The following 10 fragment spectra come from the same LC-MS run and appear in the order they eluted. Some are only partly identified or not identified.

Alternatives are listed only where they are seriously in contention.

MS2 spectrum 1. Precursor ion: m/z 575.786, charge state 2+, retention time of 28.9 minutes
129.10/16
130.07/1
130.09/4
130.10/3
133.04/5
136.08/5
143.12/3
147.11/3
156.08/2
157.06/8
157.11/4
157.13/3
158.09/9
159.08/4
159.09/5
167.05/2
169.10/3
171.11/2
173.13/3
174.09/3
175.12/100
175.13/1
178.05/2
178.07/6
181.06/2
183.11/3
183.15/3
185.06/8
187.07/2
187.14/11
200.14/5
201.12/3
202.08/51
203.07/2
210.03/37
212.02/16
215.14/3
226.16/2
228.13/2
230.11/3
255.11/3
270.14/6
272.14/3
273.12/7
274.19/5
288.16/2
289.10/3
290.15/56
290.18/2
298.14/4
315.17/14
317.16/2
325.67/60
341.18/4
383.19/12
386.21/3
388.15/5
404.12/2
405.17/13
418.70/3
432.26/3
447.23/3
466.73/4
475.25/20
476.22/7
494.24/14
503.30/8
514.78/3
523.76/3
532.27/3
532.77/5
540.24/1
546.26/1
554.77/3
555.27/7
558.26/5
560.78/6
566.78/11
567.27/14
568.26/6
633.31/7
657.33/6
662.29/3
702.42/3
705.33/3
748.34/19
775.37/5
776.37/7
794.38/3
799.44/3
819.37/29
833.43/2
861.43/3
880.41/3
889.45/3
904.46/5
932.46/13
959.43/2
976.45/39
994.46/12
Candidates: {"SNLADRGFDR": "99%"}
Elemental formula: C47H75N17O17
Calculated monoisotopic mass: 1149.5527 Da
Intensity explained: 65%
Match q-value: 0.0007
Organism: Homo sapiens
Measured neutral mass: 1149.557 Da
Order taken from the database: G7-F8
Annotation: 157.11 (y1-H2O), 158.09 (y1-NH3), 159.08 (int(AD-CO)), 174.09 (a2), 175.12 (y1), 185.06 (b2-NH3), 187.07 (int(AD)), 200.14 (int(NL-CO)), 202.08 (b2), 228.13 (int(NL)), 272.14 (y2-H2O), 273.12 (y2-NH3), 290.15 (y2), 298.14 (b3-NH3), 315.17 (b3), 317.16 (y5-NH3^2+), 325.67 (y5^2+), 383.19 (y6^2+), 386.21 (b4), 418.70 (y7^2+), 466.73 (y8-NH3^2+), 475.25 (y8^2+), 476.22 (y4-H2O), 494.24 (y4), 523.76 (y9-NH3^2+), 532.27 (y9^2+), 532.77 (y9^2+ 13C), 566.78 (precursor-H2O^2+), 567.27 (precursor-NH3^2+), 633.31 (y5-NH3), 657.33 (b6), 748.34 (y6-NH3), 819.37 (y7-NH3), 833.43 (a8), 861.43 (b8), 932.46 (y8-NH3), 959.43 (b9-NH3), 976.45 (b9)

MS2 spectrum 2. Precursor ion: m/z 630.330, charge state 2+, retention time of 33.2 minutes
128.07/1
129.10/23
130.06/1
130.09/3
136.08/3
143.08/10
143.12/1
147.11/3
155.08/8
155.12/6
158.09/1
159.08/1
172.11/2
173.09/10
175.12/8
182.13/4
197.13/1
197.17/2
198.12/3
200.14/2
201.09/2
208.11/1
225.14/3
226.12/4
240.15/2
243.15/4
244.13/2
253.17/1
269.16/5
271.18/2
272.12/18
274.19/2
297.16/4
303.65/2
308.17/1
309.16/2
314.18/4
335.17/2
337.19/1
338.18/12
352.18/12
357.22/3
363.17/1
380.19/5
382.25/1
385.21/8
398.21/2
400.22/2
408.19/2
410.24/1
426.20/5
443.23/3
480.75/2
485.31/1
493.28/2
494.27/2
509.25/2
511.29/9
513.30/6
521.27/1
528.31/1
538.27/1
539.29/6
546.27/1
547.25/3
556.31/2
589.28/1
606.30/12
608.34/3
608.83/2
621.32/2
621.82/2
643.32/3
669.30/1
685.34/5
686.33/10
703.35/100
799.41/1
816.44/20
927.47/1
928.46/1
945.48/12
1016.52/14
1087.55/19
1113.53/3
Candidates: unidentified
Measured neutral mass: 1258.645 Da

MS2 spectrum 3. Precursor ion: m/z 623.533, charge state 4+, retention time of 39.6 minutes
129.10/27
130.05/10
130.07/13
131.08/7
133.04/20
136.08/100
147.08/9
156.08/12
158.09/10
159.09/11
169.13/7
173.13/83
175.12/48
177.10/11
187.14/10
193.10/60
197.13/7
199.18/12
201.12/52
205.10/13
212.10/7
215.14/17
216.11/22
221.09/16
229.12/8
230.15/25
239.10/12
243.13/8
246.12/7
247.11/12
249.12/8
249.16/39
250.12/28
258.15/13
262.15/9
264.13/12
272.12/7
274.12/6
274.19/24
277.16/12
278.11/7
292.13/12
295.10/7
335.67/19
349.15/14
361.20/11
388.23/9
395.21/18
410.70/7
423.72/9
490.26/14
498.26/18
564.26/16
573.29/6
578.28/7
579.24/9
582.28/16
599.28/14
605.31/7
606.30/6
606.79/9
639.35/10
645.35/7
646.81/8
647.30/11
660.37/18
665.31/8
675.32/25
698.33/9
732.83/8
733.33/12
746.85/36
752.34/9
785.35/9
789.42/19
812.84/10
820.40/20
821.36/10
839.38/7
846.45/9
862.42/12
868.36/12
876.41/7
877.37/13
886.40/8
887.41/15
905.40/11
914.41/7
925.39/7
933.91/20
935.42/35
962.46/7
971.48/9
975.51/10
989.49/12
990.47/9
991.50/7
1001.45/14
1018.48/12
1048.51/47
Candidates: {"GYQYILEC(+57.02)DHH(+57.02)GGDYKHWR": "25%", "GYQYILEC(+57.02)DH(+57.02)HGGDYKHWR": "25%", "GYQYILEC(+57.02)D(+57.02)HHGGDYKHWR": "10%", "GYQYILEC(+57.02)DHHGGD(+57.02)YKHWR": "5%", "something else": "35%"}
Too few site-determining ions to place the modification firmly.
Measured neutral mass: 2490.103 Da
Annotation (top candidate): 133.04 (immonium C(cam)), 136.08 (immonium Y), 158.09 (y1-NH3), 159.09 (immonium W), 175.12 (y1), 193.10 (a2), 221.09 (b2), 349.15 (b3), 361.20 (y2), 395.21 (y5^2+), 498.26 (y3), 606.79 (y9^2+), 675.32 (y10^2+), 732.83 (y11^2+), 789.42 (y5), 812.84 (y12^2+), 868.36 (y13-H2O^2+), 877.37 (y13^2+), 887.41 (y6-NH3), 925.39 (y14-NH3^2+), 933.91 (y14^2+), 1001.45 (y8-NH3), 1018.48 (y8)

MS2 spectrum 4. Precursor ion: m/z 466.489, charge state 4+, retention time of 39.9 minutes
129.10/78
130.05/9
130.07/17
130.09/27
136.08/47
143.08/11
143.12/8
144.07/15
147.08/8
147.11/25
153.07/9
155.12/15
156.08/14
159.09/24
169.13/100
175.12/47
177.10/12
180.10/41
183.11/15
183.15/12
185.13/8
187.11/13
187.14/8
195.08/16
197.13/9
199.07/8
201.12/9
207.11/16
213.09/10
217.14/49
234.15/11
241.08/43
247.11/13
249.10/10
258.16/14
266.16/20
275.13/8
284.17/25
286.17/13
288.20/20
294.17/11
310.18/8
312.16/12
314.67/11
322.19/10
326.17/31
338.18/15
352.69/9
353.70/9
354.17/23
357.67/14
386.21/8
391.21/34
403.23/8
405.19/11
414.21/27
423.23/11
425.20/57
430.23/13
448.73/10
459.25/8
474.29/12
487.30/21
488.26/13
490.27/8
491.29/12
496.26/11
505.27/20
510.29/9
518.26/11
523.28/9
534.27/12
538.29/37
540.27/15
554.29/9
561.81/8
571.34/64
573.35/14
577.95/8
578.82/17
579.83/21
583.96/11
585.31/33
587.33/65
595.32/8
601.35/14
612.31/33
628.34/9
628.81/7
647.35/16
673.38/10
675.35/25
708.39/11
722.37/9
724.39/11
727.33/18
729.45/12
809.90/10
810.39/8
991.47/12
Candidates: {"LMSFRP(+15.99)IKM(+15.99)DAQEHK": "25%", "LM(+15.99)SFRPIKM(+15.99)DAQEHK": "10%", "something else": "65%"}
Too few site-determining ions to place the modification firmly.
Measured neutral mass: 1861.927 Da
Annotation (top candidate): 129.10 (y1-H2O), 130.09 (y1-NH3), 147.11 (y1), 207.11 (y3^2+), 217.14 (a2), 266.16 (y2-H2O), 284.17 (y2), 540.27 (y13^3+), 583.96 (y14^3+), 612.31 (y5), 727.33 (y6), 809.90 (y13^2+)

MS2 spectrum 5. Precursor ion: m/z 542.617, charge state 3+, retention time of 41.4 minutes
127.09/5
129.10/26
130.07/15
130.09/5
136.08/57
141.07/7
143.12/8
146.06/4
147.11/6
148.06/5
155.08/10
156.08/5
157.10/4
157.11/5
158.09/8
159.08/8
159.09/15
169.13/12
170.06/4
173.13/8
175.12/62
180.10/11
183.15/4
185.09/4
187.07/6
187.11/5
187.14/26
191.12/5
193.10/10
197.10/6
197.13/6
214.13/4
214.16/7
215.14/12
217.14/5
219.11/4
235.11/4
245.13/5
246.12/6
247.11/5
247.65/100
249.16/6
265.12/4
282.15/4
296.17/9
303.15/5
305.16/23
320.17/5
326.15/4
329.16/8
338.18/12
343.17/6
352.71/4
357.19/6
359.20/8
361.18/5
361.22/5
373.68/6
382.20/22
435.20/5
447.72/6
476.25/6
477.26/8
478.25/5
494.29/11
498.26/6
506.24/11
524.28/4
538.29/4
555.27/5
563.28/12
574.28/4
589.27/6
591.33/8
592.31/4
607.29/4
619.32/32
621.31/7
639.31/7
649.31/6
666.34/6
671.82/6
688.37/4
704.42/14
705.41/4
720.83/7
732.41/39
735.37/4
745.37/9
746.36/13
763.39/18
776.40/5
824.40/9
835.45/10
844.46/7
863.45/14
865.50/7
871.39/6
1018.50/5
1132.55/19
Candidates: {"GRQ(+0.98)YLLMPGDYRR": "99%"}
Elemental formula: C71H112N22O20S
Calculated monoisotopic mass: 1624.8144 Da
Intensity explained: 53%
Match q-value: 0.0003
Organism: Homo sapiens
Measured neutral mass: 1624.829 Da
Order taken from the database: G1-R2, Y11-R12
Annotation: 127.09 (int(PG-CO)), 136.08 (immonium Y), 155.08 (int(PG)), 157.11 (y1-H2O), 158.09 (y1-NH3), 175.12 (y1), 197.10 (b2-NH3), 214.13 (b2), 247.65 (y3^2+), 305.16 (y4^2+), 320.17 (int(YR)), 326.15 (b3-NH3), 343.17 (b3), 373.68 (y6-NH3^2+), 382.20 (y6^2+), 447.72 (y7^2+), 477.26 (y3-NH3), 494.29 (y3), 506.24 (b4), 589.27 (int(PGDYR)), 591.33 (a5), 619.32 (b5), 649.31 (y5-NH3), 666.34 (y5), 732.41 (b6), 745.37 (y6-H2O), 746.36 (y6-NH3), 763.39 (y6), 835.45 (a7), 863.45 (b7), 1132.55 (b10)

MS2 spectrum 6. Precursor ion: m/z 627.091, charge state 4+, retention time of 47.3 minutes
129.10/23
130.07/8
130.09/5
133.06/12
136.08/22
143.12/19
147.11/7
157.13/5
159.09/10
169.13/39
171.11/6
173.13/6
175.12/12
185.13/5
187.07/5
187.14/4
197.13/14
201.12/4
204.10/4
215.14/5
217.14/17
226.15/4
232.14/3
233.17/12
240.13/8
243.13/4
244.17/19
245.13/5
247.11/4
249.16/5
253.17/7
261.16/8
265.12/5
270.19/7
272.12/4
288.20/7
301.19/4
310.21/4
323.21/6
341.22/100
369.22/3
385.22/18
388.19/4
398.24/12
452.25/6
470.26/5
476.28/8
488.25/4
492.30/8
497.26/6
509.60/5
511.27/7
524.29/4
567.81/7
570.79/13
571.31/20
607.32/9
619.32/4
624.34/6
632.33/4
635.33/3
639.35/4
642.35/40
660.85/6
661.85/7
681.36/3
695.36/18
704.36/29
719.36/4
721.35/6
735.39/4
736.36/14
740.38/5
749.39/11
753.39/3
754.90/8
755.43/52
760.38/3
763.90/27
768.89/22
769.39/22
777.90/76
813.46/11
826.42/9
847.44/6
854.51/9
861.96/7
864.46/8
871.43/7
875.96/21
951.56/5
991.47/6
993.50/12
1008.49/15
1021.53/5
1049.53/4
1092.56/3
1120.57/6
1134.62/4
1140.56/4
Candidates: {"LRDK(+57.02)QWHLEGSFPVLATEPPK": "50%", "LRDKQWH(+57.02)LEGSFPVLATEPPK": "20%", "something else": "30%"}
Too few site-determining ions to place the modification firmly.
Measured neutral mass: 2504.335 Da
Annotation (top candidate): 129.10 (y1-H2O), 130.09 (y1-NH3), 147.11 (y1), 157.13 (int(LA-CO)), 159.09 (immonium W), 169.13 (int(PV-CO)), 171.11 (y3^2+), 185.13 (int(LA)), 187.07 (int(EG)), 197.13 (int(PV)), 215.14 (int(LE-CO)), 226.15 (y2-H2O), 243.13 (int(LE)), 244.17 (y2), 253.17 (b2-NH3), 270.19 (b2), 310.21 (int(PVL)), 323.21 (y3-H2O), 341.22 (y3), 369.22 (y7-H2O^2+), 385.22 (b3), 452.25 (y4-H2O), 470.26 (y4), 476.28 (y9^2+), 511.27 (b7^2+), 567.81 (b8^2+), 571.31 (y5), 624.34 (y6-H2O), 632.33 (b9^2+), 642.35 (y6), 660.85 (b10^2+), 681.36 (b5-NH3), 695.36 (b11-H2O^2+), 704.36 (b11^2+), 755.43 (y7), 768.89 (b12-H2O^2+), 769.39 (b12-H2O^2+ 13C), 777.90 (b12^2+), 826.42 (b13^2+), 875.96 (b14^2+), 951.56 (y9), 1021.53 (b7), 1134.62 (b8)

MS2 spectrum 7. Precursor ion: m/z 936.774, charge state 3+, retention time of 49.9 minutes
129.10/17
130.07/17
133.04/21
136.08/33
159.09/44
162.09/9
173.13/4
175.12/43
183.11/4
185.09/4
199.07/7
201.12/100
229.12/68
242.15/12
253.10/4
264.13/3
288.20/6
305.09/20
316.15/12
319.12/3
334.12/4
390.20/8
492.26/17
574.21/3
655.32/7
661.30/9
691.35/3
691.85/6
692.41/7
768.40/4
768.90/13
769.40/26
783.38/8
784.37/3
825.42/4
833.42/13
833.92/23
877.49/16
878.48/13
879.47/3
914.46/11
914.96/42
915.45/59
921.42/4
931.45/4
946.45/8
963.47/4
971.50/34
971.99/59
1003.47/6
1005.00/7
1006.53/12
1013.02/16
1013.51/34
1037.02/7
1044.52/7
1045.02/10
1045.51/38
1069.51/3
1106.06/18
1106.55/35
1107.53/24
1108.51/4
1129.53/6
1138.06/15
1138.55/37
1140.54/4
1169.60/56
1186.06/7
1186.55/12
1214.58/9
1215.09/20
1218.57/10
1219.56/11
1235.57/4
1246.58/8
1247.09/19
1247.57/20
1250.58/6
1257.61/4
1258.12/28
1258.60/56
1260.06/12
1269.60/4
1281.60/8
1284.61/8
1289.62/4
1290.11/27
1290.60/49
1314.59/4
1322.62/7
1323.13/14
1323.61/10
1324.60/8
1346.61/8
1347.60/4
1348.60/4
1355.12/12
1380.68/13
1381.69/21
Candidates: {"VESGC(+57.02)WM(+15.99)LYERPN(+0.98)YQ(+0.98)GQQYLLR": "60%", "VESGC(+57.02)WM(+15.99)LYERPN(+0.98)YQGQ(+0.98)QYLLR": "35%"}
Too few site-determining ions to place the modification firmly.
Organism: Homo sapiens
Measured neutral mass: 2807.300 Da
Annotation (top candidate): 133.04 (immonium C(cam)), 136.08 (immonium Y), 159.09 (immonium W), 175.12 (y1), 201.12 (a2), 229.12 (b2), 288.20 (y2), 305.09 (int(SGC(+57.02))), 316.15 (b3), 334.12 (int(WM(+15.99))), 691.35 (y11^2+), 691.85 (y11^2+ 13C), 692.41 (y5), 769.40 (y12^2+), 825.42 (y13-NH3^2+), 833.92 (y13^2+), 877.49 (y7), 915.45 (y14^2+), 963.47 (y15-NH3^2+), 971.99 (y15^2+), 1006.53 (y8), 1013.51 (y16-CH4SO^2+), 1045.51 (y16^2+), 1106.55 (y17-CH4SO^2+), 1129.53 (y17-H2O^2+), 1138.55 (y17^2+), 1169.60 (y9), 1215.09 (y19-CH4SO^2+), 1218.57 (y18^2+), 1247.09 (y19^2+), 1281.60 (y20-H2O^2+), 1284.61 (y10), 1290.60 (y20^2+), 1346.61 (y21-NH3^2+), 1355.12 (y21^2+), 1381.69 (y11)

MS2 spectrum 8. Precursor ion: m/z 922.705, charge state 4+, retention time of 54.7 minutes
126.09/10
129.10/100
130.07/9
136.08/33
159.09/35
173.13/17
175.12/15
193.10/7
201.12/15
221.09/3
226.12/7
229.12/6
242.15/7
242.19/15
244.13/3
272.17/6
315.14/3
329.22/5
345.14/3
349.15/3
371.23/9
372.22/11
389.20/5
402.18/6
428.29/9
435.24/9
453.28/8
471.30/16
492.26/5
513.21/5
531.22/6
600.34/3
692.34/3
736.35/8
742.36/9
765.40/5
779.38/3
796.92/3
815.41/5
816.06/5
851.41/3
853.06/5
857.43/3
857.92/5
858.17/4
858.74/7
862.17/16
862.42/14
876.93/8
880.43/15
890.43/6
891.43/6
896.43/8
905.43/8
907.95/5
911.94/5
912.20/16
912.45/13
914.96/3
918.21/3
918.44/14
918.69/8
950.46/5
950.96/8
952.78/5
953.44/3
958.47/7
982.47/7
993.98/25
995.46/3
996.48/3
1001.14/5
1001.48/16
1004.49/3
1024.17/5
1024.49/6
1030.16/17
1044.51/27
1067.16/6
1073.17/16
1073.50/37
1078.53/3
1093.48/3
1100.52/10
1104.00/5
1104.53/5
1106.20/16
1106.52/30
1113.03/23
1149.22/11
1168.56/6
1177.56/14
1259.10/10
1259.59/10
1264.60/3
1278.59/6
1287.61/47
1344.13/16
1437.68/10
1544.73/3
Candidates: {"SLK(+43.01)VESGAWIGYEHTSFC(+57.02)GQQFILERGEYPR": "50%", "(+43.01)-SLKVESGAWIGYEHTSFC(+57.02)GQQFILERGEYPR": "30%", "something else": "20%"}
Too few site-determining ions to place the modification firmly.
Organism: Homo sapiens
Measured neutral mass: 3686.791 Da
Annotation (top candidate): 136.08 (immonium Y), 159.09 (immonium W), 173.13 (a2), 175.12 (y1), 193.10 (int(GY-CO)), 201.12 (b2), 221.09 (int(GY)), 229.12 (int(VE)), 272.17 (y2), 345.14 (int(ESGA)), 372.22 (b3), 389.20 (y6^2+), 402.18 (int(SGAW)), 435.24 (y3), 453.28 (b4-H2O), 471.30 (b4), 492.26 (b9-H2O^2+), 531.22 (int(YEHT)), 600.34 (b5), 742.36 (y18^3+), 796.92 (y13^2+), 851.41 (b15^2+), 858.74 (y21^3+), 876.93 (y14^2+), 890.43 (b23^3+), 896.43 (y22^3+), 918.21 (precursor-H2O^4+), 918.44 (precursor-NH3^4+), 918.69 (precursor-NH3^4+ 13C), 950.46 (y15^2+), 950.96 (y15^2+ 13C), 958.47 (y23^3+), 993.98 (y16^2+), 1001.14 (y25^3+), 1001.48 (y25^3+ 13C), 1030.16 (y26^3+), 1044.51 (y17^2+), 1073.17 (y27^3+), 1073.50 (y27^3+ 13C), 1104.53 (y18-NH3^2+), 1106.20 (y28^3+), 1113.03 (y18^2+), 1168.56 (y19-H2O^2+), 1177.56 (y19^2+), 1259.10 (y20^2+), 1278.59 (b22^2+), 1287.61 (y21^2+), 1344.13 (y22^2+), 1544.73 (y26^2+)

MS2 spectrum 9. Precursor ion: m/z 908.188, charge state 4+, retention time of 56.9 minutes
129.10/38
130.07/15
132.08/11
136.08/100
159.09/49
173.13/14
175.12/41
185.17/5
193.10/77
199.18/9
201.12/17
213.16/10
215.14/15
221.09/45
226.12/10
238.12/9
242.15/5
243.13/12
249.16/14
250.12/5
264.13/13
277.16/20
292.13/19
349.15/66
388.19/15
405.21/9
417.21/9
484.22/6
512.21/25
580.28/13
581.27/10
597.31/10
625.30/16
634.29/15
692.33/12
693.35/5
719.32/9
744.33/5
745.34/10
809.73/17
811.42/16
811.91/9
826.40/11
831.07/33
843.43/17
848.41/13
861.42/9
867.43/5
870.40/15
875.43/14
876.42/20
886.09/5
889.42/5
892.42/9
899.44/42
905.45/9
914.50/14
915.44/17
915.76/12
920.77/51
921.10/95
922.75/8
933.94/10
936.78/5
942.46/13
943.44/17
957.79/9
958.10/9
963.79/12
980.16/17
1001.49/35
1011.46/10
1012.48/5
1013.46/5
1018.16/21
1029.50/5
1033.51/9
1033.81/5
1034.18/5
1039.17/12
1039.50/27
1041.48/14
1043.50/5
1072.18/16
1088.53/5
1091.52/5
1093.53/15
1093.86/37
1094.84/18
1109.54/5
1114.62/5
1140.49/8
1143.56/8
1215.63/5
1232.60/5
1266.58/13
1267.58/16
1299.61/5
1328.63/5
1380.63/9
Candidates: {"GYQYLLEP(+15.99)GDFRHW(+3.99)NEWGAFQPQMQSLRR": "20%", "GYQYLLEPGDFRHW(+3.99)NEWGAFQPQM(+15.99)QSLRR": "10%", "something else": "70%"}
Too few site-determining ions to place the modification firmly.
Measured neutral mass: 3628.723 Da
Annotation (top candidate): 136.08 (immonium Y), 159.09 (immonium W), 175.12 (y1), 193.10 (a2), 221.09 (b2), 349.15 (b3), 405.21 (int(QYL)), 484.22 (a4), 512.21 (b4), 597.31 (a5), 625.30 (b5), 867.43 (b7), 915.44 (y15-H2O^2+), 1013.46 (b16^2+), 1033.81 (b25^3+), 1299.61 (b11)

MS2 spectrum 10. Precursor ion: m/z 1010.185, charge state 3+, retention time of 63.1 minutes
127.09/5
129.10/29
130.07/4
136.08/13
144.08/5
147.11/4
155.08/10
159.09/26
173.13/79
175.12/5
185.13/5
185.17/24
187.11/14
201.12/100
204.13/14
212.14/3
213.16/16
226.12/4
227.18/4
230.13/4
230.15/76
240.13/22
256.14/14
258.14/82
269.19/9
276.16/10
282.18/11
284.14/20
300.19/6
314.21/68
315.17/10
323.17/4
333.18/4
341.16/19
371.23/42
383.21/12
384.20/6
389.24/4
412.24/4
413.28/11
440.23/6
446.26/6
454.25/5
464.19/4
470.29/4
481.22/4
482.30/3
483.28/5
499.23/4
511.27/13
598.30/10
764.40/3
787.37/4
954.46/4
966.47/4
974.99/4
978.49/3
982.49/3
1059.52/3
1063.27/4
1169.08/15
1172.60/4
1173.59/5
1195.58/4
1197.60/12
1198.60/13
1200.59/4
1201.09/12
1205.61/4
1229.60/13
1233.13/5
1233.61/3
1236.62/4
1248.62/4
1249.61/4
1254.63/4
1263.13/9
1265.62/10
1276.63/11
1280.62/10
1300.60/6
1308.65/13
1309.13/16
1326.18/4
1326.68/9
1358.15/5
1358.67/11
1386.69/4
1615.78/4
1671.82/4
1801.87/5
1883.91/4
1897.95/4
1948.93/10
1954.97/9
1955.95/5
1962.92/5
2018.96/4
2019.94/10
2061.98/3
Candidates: {"SIIVSAGPWVAFEQSNFRGEM(+15.99)FILEK(+57.02)": "35%", "SIIVSAGPWVAFEQSNFRGE(+57.02)M(+15.99)FILEK": "25%", "SIIVSAGPWVAFEQSNFRGEM(+15.99)FILE(+57.02)K": "10%", "something else": "30%"}
Too few site-determining ions to place the modification firmly.
Measured neutral mass: 3027.533 Da
Annotation (top candidate): 159.09 (immonium W), 173.13 (a2), 187.11 (y1-NH3), 201.12 (b2), 204.13 (y1), 226.12 (int(AGP)), 240.13 (int(VSA-H2O)), 258.14 (int(VSA)), 282.18 (int(IVS-H2O)), 300.19 (int(IVS)), 314.21 (b3), 315.17 (y2-H2O), 333.18 (y2), 341.16 (int(GPW)), 371.23 (int(IVSA)), 383.21 (int(PWV)), 413.28 (b4), 446.26 (y3), 454.25 (int(PWVA)), 482.30 (b5-H2O), 598.30 (y9^2+), 982.49 (y7), 1059.52 (y17^2+), 1169.08 (y19-CH4SO^2+), 1197.60 (y20-CH4SO^2+), 1201.09 (y19^2+), 1229.60 (y20^2+), 1276.63 (y22-CH4SO^2+), 1308.65 (y22^2+), 1358.15 (y23^2+), 1358.67 (y23^2+ 13C), 1671.82 (y13), 1954.97 (y16-CH4SO), 2018.96 (y16)

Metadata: The sample was sourced from Homo sapiens. The study quantifies dehydroalanine and dehydrobutyrine modifications on human lens proteins as a function of donor age and age-related nuclear cataract. Lenses from donors of different age groups, with or without cataract, were dissected into regions and fractionated by solubility before label-free proteomics. Sample conditions: material: lens fiber cells; extract: urea-insoluble fraction; lens region: inner nucleus. Proteins were subjected to digestion with trypsin. Setup: Q Exactive, HCD.